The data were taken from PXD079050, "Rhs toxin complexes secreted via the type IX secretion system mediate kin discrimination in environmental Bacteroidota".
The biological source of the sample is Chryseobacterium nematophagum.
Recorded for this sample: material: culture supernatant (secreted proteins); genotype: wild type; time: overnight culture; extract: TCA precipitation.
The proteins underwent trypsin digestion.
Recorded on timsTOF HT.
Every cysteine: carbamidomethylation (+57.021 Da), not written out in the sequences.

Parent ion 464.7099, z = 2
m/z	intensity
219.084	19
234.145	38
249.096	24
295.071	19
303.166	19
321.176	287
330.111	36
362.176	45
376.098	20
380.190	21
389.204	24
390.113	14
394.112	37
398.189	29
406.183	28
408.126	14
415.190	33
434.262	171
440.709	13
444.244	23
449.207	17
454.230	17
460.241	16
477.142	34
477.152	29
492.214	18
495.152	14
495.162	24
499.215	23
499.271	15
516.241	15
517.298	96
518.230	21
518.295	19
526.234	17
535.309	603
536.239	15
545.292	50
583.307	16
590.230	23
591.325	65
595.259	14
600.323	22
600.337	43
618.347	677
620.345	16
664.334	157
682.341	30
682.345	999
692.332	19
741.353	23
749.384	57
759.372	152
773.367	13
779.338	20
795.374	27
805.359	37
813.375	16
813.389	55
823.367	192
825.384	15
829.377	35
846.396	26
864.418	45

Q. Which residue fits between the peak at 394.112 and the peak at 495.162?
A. The separation is 101.050, consistent with threonine (T) at residue mass 101.048.

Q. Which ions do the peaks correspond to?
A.
- y2, 234.145
- y3, 321.176
- y4, 434.262
- y5, 535.309
- y6, 682.345
- y7, 813.389
- b3, 394.112
- b4, 495.162
- y3-H2O, 303.166
- y5-H2O, 517.298
- y6-CH4SO, 618.347
- y6-H2O, 664.334
- y7-CH4SO, 749.384
- y7-H2O, 795.374
- y7-H2O^2, 398.189
- b3-CH4SO, 330.111
- b3-H2O, 376.098
- b4-H2O, 477.152
- b5-H2O, 590.230
- a2, 219.084
- int M[Oxidation]TI, 362.176
- int TISS, 389.204
- int M[Oxidation]TIS, 449.207

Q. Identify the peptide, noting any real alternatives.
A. DMM[Oxidation]TISSK, 0.99

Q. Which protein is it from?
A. T9SS C-terminal target domain-containing protein (D1632_17685, A0A3M7L5X6), residues 215 to 222 (not unique: other genes encoding it, 2).

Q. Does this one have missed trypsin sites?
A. There are none.

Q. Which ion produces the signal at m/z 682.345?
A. mz=682.345; ion=y6; description=the last 6 residues (MTISSK), charge 1+